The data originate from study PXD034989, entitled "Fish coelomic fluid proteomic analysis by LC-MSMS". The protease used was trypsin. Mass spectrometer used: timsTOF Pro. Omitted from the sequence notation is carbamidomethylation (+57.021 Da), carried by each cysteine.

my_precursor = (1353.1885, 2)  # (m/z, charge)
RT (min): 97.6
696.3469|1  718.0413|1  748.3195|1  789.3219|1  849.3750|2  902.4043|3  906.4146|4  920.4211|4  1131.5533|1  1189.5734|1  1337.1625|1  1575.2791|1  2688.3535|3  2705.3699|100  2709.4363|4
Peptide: LTLMCETAPLPLTLDLQGDLESFK [low]
Precursor neutral mass: 2704.362 Da
Labelled peaks: 849.3750 -> b(7), 902.4043 -> b(8)-18, 906.4146 -> y(8)-17, 920.4211 -> b(8), 1189.5734 -> y(21)(2+), 2705.3699 -> parent